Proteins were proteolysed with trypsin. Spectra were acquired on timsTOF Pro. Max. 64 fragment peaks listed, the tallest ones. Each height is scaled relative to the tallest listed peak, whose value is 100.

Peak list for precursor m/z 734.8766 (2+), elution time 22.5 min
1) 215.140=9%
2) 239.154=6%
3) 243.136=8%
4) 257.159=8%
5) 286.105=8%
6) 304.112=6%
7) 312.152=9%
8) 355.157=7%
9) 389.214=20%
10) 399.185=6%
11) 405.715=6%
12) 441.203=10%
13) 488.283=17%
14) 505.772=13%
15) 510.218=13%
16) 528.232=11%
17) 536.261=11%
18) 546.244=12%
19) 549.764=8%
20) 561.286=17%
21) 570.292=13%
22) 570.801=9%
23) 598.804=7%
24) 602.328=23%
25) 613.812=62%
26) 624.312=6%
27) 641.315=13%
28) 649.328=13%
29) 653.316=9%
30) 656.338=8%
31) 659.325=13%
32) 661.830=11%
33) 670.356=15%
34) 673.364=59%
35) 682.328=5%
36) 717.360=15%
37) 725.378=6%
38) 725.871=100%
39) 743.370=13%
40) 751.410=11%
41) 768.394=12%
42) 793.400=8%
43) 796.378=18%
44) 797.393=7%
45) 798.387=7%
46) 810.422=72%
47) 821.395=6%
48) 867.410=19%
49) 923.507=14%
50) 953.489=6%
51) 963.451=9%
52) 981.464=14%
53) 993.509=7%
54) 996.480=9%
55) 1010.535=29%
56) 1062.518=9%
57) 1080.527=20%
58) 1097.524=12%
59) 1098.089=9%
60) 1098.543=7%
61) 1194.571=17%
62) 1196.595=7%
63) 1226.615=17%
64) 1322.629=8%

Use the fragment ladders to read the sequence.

Given a precursor m/z of 734.8766 and a charge of 2+, the neutral mass equals 1467.739 Da.

y ions, from the C-terminus, starting at water plus a proton (19.018):
y? 389.214: +370.196 = a stretch that the mass alone does not identify
y? 488.283: +99.069 = V
y? 602.328: +114.045 = N
y? 673.364: +71.036 = A
y? 810.422: +137.058 = H
y? 923.507: +113.085 = L/I
y? 1010.535: +87.028 = S
y? 1226.615: +216.080 = a gap that fits D + T, or E + S (order open)
Beyond the last y ion, up to the whole peptide (MH+): 242.13 = a gap that fits E + L/I, or K + N (order open)

The b series goes from the N-terminus, and its starting value is a proton (1.007):
b2 243.136: +242.129 = a gap that fits E + L/I, or K + N (order open)
b? 546.244: +303.108 = a stretch that the mass alone does not identify
b? 659.325: +113.081 = L/I
b? 796.378: +137.053 = H
b? 867.410: +71.032 = A
b? 981.464: +114.054 = N
b? 1080.527: +99.063 = V
b? 1194.571: +114.044 = N
b? 1322.629: +128.058 = Q
How far from the last b ion to MH+ minus water? 128.11 = K

Sequence with mass gaps: [242.129 Da][216.080 Da]SLHANVNQK. L stands for leucine or isoleucine, which have the same mass.

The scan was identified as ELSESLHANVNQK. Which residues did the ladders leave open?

Gap 242.129 -> EL (242.127)
Gap 216.080 -> SE (216.075)
The peptide's calculated mass is 1467.732 Da.

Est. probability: 99%
Interpreted peaks:
mz,ion
725.87,precursor-H2O^2+
810.42,y7
613.81,y11^2+
673.36,y6
1010.54,y9
602.33,y5
389.21,y3
1080.53,b10
867.41,b8
796.38,b7
561.29,y10-H2O^2+
1194.57,b11
1226.62,y11
488.28,y4
670.36,y12^2+
981.46,b9
923.51,y8
659.33,b6
570.29,y10^2+
505.77,y9^2+
641.32,b6-H2O
546.24,b5
768.39,a7
528.23,b5-H2O
661.83,b12^2+
441.20,b4-H2O
963.45,b9-H2O
1062.52,b10-H2O
215.14,a2
312.15,b3-H2O
653.32,b12-NH3^2+
1322.63,b12
656.34,y6-NH3
257.16,y2-H2O
793.40,y7-NH3
243.14,b2
286.11,internal SES-H2O
993.51,y9-NH3
405.72,y7^2+
304.11,internal SES